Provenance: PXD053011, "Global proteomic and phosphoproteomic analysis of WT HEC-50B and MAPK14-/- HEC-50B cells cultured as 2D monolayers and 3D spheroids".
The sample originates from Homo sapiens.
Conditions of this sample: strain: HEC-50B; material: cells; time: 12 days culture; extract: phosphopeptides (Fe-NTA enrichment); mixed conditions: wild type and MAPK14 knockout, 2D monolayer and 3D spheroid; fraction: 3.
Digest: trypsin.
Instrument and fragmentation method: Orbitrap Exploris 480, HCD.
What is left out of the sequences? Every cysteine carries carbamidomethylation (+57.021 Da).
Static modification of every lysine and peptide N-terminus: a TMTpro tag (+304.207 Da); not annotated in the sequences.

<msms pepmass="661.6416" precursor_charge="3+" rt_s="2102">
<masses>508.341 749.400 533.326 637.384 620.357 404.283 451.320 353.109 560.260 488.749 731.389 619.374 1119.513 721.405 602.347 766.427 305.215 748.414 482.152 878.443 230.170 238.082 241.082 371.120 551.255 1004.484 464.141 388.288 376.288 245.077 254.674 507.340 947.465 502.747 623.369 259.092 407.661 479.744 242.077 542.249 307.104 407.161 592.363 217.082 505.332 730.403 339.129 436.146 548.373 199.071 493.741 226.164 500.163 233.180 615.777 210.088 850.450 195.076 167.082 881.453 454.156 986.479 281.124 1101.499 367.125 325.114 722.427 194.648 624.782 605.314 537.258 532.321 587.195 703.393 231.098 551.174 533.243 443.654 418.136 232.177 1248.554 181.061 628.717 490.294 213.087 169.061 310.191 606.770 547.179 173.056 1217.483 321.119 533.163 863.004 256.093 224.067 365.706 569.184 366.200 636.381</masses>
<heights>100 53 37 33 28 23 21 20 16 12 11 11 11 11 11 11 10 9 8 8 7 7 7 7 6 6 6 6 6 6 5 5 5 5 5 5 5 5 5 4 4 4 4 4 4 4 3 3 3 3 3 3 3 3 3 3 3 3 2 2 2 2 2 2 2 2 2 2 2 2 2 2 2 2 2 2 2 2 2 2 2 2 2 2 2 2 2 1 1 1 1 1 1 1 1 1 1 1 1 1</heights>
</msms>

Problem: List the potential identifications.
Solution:
#1 VESEES[Phospho]GDEEGK - 0.99

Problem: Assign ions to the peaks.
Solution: {"internal GD": 173.056, "internal ES-H2O": 199.071, "internal ES": 217.082, "y1^2": 226.164, "internal EE-CO": 231.098, "internal EE-H2O": 241.082, "internal DE": 245.077, "y2^2": 254.674, "internal EE": 259.092, "tag ion": 305.215, "y3-H2O^2": 310.191, "a1": 376.288, "b1": 404.283, "y1": 451.320, "a2": 505.332, "y2": 508.341, "b2": 533.326, "a3": 592.363, "b3-H2O": 602.347, "y3-H2O": 619.374, "b3": 620.357, "y3": 637.384, "a4": 721.405, "b4-H2O": 731.389, "y4-H2O": 748.414, "b4": 749.400, "y4": 766.427, "a5": 850.450, "b5": 878.443, "y5": 881.453, "b6-H3PO4": 947.465, "b7-H3PO4": 1004.484, "b8-H3PO4": 1119.513, "b8": 1217.483, "b9-H3PO4": 1248.554}

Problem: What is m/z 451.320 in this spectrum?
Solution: That peak, m/z 451.320, is y1: the last residue (K), charge 1+.

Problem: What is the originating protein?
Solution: Protein phosphatase 1 regulatory subunit 7 (PPP1R7, Q15435), residues 22 to 33.

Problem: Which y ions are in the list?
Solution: y1, y2, y3, y4 and y5.